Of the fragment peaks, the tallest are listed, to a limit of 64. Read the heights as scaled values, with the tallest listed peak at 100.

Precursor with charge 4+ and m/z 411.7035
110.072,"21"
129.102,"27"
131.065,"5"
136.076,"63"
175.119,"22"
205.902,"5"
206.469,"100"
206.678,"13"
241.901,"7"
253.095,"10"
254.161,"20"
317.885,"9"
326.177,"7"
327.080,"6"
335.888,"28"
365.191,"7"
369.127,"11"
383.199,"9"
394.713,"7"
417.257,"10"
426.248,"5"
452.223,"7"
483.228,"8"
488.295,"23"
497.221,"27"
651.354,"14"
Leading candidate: RPEDDKDHYANKR (very strong)
Calculated monoisotopic mass: 1642.7812 Da | Error: +2.3 ppm | Share of listed intensity explained: 53% | Cleavages seen: 8 of 12 | Observed mass: 1642.785 Da | Order not fixed by the main ion series: R1-P2, D4-K6, N11-K12
Peak identities: 136.076 imm Y, 497.221 b8++, 488.295 y4, 175.119 y1, 110.072 imm H, 254.161 b2, 651.354 y5, 417.257 y3, 253.095 int DH, 383.199 b3, 452.223 y7++, 326.177 y5++, 394.713 y6++, 365.191 b3-H2O

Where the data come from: Species: Pyrococcus furiosus. His-tag pulldown on MagneHis beads from lysed cells, acetone precipitation, SDS-PAGE with 23 gel slices, in-gel trypsin digestion, C18 nanoLC, Q Exactive HF DDA Top30; Mascot-merged results per lane. Experimental condition: material: His-tag affinity eluate from cell lysate; genotype: His-tagged rpoD (RNA polymerase subunit D); treatment: pulldown bait: His-tagged RNA polymerase; time: 12 hours growth; medium: half-strength SME with yeast extract, peptone, pyruvate; setting: 95 °C, anaerobic. Digestion: trypsin. Acquisition was done on Q Exactive HF.